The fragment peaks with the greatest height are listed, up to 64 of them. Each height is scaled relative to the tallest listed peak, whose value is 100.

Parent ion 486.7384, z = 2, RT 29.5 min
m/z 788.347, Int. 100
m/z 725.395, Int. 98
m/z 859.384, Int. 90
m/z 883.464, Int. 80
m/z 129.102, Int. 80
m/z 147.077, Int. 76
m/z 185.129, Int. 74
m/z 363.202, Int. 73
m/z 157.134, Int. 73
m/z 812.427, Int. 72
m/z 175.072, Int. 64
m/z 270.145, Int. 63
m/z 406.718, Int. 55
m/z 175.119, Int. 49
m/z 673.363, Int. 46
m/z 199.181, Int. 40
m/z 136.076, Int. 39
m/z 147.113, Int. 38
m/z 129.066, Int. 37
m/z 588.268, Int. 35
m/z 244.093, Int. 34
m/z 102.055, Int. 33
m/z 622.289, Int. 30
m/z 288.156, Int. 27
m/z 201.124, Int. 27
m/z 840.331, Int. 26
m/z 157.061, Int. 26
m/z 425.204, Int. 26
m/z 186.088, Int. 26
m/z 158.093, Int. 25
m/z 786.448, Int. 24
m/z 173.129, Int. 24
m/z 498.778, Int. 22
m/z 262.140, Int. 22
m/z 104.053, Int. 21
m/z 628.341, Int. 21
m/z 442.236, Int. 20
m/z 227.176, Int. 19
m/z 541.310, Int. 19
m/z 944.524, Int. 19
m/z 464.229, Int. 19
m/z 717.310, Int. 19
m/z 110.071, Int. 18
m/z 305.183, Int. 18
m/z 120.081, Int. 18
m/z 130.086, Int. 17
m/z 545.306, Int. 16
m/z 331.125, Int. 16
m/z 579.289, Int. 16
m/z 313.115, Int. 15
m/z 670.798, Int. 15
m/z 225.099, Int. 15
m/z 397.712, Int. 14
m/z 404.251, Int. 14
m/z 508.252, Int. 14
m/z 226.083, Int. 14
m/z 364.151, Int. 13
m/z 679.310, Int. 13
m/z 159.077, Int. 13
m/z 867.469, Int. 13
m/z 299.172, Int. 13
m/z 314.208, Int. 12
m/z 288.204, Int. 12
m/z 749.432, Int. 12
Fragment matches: 788.347 is y6 | 859.384 is y7 | 129.102 is y1-H2O | 185.129 is b2 | 157.134 is a2 | 136.076 is immonium Y | 147.113 is y1 | 588.268 is y4 | 102.055 is immonium E | 425.204 is y3 | 262.140 is y2 | 717.310 is y5 | 130.086 is y1-NH3 | 364.151 is internal-AEY
First choice: IAAEYYDK
Est. probability: 0.99
Close rivals: none
PTMs: none
Precursor mass error: +2.3 ppm
Explained intensity: 31%
Cleavages seen: 7 of 7
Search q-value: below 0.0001
Measured neutral mass: 971.462 Da
Another precursor seems to contribute: SSSSLLASPSHVSAK [z=3] - 175.072 is b2 | 305.183 is y3 | 404.251 is y4 | 541.310 is y5 | 628.341 is y6 | 725.395 is y7 | 812.427 is y8 | 883.464 is y9

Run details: The specimen is from Cricetulus griseus. The sample: strain: CHO-K1GS (non-antibody producing); material: cell pellet; medium: CD FortiCHO with 4 mM L-glutamine; treatment: cycloheximide before harvest; dose: 100 µg/ml for 5 min; time: 96 h (exponential phase). enzyme=trypsin. Measured on Orbitrap Eclipse (HCD).